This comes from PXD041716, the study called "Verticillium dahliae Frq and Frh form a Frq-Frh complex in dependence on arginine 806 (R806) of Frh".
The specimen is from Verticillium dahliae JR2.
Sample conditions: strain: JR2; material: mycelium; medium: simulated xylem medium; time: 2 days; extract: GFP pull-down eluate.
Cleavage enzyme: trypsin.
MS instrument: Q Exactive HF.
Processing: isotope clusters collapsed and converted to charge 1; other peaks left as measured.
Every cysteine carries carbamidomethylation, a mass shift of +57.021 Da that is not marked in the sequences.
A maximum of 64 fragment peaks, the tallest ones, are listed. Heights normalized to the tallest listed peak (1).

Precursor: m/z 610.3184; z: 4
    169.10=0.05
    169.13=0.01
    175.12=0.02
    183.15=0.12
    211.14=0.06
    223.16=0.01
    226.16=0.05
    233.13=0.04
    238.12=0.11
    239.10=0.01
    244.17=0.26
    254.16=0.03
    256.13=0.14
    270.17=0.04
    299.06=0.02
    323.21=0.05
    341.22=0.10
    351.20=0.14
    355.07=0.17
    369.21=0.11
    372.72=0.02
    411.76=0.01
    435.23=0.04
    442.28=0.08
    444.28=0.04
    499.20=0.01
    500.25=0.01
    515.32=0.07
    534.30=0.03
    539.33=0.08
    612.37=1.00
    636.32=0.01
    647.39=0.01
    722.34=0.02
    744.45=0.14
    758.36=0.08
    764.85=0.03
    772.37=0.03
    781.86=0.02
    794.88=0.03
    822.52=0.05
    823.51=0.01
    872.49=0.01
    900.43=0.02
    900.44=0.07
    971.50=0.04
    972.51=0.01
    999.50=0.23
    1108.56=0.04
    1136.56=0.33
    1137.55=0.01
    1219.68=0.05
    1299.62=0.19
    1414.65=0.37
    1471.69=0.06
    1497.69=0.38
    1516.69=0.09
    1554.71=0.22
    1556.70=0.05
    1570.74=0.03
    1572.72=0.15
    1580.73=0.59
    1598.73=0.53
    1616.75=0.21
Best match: RPQFNEQVHYDTTPLPASIPK (99%)
Mods: none | Molecular formula: C110H168N30O33 | Calculated monoisotopic mass: 2437.2390 Da | Precursor error: +2.2 ppm | Explained intensity: 64% | Cleavages seen: 13 of 20 | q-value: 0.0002 | Protein's organism: Verticillium dahliae | Observed mass: 2437.244 Da
Fragment ions:
169.10,int(PA)
183.15,int(PL-CO)
211.14,int(PL)
226.16,y2-H2O
238.12,int(PAS-H2O)
244.17,y2
254.16,b2
256.13,int(PAS)
369.21,int(LPAS)
411.76,y8^2
444.28,y4
500.25,b8^2
515.32,y5
612.37,y6
758.36,b12^2
772.37,b6
822.52,y8
900.43,b7
999.50,b8
1108.56,a9
1136.56,b9
1299.62,b10
1414.65,b11
1497.69,b12-H2O
1598.73,b13-H2O
1616.75,b13